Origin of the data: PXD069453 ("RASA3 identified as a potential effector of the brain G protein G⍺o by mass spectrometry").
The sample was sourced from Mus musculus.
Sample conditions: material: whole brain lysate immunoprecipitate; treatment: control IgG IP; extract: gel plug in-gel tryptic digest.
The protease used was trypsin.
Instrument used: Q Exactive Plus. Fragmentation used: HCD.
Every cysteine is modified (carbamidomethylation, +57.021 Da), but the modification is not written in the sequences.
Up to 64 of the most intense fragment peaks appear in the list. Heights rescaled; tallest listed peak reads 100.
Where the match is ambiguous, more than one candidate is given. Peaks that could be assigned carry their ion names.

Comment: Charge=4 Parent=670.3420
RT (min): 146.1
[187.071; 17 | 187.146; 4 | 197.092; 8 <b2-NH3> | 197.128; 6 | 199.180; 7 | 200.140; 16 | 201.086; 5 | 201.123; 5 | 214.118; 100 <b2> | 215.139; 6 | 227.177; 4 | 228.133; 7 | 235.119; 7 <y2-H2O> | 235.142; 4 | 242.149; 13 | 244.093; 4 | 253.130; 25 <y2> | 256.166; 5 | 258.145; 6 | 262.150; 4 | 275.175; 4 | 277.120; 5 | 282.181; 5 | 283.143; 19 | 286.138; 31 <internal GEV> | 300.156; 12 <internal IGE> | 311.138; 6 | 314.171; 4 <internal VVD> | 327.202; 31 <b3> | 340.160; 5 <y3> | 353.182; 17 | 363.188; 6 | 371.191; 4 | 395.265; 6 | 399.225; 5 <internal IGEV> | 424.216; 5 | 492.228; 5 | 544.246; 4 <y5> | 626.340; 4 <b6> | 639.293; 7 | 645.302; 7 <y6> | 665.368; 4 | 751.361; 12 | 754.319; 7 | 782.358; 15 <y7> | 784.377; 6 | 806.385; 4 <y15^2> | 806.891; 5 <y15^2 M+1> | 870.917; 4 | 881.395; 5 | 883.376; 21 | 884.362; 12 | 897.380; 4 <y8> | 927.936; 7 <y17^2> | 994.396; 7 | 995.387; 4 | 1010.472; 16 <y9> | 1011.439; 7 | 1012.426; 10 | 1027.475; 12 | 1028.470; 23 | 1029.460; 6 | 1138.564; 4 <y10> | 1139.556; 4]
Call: VNIIGEVVDQGSTDLKIDHTGFSPH - 0.99
Mods: none
Error: +1.5 ppm
Backbone bonds with an ion: 13 of 24
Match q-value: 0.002
Source protein: Gamma-adducin (Add3, Q9QYB5)
Species: Mus musculus
Measured neutral mass: 2677.339 Da
Peptide ends: one end was not made by the enzyme
Order not shown by the fragments: V1-N2, I4-E6, D9-Q10, G11-L15, G21-F22, P24-H25